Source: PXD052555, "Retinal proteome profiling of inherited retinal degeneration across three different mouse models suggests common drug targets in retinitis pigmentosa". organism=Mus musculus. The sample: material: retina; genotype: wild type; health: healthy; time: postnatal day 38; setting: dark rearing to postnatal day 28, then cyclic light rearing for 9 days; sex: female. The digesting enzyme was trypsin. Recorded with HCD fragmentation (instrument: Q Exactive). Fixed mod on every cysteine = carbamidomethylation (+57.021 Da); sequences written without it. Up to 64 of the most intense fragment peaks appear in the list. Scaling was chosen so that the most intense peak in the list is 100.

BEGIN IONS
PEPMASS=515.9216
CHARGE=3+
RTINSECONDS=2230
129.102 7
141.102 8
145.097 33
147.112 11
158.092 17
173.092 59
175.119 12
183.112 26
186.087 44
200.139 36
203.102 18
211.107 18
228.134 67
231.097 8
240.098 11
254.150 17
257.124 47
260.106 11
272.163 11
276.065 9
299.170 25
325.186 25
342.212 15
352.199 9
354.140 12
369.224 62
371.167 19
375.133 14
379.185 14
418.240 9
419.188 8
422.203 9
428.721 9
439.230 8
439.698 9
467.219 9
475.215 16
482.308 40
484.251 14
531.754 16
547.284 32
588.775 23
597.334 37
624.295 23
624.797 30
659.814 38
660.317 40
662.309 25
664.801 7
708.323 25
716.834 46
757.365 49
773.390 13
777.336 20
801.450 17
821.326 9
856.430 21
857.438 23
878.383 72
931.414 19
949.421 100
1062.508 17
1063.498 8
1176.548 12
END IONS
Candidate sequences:
#1 INAANIATDDERDK (0.99)
Mods: none
Theoretical neutral mass: 1544.7431 Da
Error: -0.1 ppm
Share of listed intensity explained: 61%
Protein match: Sodium/potassium-transporting ATPase subunit beta-2 (Atp1b2, P14231)
Species: Mus musculus
Precursor neutral mass: 1544.743 Da
Fragment matches:
147.112	y1
418.240	y3
547.284	y4
662.309	y5
777.336	y6
878.383	y7
439.698	y7(2+)
949.421	y8
475.215	y8(2+)
1062.508	y9
531.754	y9(2+)
1176.548	y10
588.775	y10(2+)
624.295	y11(2+)
659.814	y12(2+)
716.834	y13(2+)
228.134	b2
299.170	b3
484.251	b5
597.334	b6
129.102	y1-18
931.414	y8-18
708.323	y13-17(2+)
211.107	b2-17
352.199	b4-18
467.219	b5-17
200.139	a2
158.092	internal NA-28
186.087	internal NA
257.124	internal NAA
371.167	internal NAAN
624.797	y11(2+) iso1
660.317	y12(2+) iso1
Probable second peptide in the scan: TAVCDIPPR [z=2] - b2 173.092, y1 175.119, y3 369.224, y4 482.308, y6 757.365, y7 856.430